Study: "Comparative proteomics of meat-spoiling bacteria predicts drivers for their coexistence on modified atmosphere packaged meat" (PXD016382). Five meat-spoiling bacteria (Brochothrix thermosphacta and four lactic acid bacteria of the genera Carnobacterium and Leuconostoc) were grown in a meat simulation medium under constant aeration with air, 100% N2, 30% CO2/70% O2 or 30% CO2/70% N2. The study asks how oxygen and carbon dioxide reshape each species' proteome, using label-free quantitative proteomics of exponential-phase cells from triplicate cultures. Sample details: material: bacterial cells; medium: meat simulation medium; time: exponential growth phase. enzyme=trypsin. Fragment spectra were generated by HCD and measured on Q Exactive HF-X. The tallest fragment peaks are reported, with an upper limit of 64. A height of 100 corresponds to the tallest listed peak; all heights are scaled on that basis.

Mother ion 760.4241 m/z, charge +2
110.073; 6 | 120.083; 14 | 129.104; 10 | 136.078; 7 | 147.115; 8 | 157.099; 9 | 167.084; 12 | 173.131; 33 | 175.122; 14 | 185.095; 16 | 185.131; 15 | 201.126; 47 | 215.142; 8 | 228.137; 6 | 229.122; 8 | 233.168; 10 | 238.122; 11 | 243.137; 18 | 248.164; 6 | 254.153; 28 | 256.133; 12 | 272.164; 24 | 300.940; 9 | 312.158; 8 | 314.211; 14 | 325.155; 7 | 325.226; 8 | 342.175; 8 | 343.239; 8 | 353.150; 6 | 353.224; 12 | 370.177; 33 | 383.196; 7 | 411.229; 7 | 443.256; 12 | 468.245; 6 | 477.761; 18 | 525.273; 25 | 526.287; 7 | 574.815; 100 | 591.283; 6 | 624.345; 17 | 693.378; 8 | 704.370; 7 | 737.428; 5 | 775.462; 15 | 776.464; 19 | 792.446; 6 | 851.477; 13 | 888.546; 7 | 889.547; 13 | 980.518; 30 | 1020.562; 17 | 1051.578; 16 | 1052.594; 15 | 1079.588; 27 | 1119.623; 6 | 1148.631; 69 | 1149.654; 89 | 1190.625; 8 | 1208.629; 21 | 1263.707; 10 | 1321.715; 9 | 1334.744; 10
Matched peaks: 175.122 is y1 +R | 693.378 is y6 | 792.446 is y7 +V | 1020.562 is y9 +DL | 1119.623 is y10 +V | 229.122 is b2 +EV | 312.158 is b3-H2O | 383.196 is b4-H2O | 201.126 is a2 | 136.078 is immonium Y
Candidate: EVTAVDLVNAVYAR
Estimated probability: 0.90
Modifications: none | Molecular formula: C67H110N18O22 | Precursor error: +19.4 ppm | Explained intensity: 12% | Cleavages seen: 6 of 13 | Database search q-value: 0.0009 | Source protein: Glutamyl-tRNA(Gln) amidotransferase subunit A (gatA, A0A1D2L951) | Residues: 19-32 | Measured neutral mass: 1518.834 Da | Order not shown by the fragments: E1-V2, T3-A4, D6-L7, N9-A13
Further peaks fit a co-eluting peptide: SLLEVENLVGGYTK [z=2] - 147.115 is y1 | 248.164 is y2 | 314.211 is b3 | 411.229 is y3 | 443.256 is b4 | 525.273 is y5 | 624.345 is y6 | 737.428 is y7 | 851.477 is y8 | 980.518 is y9 | 1079.588 is y10 | 1208.629 is y11 | 1321.715 is y12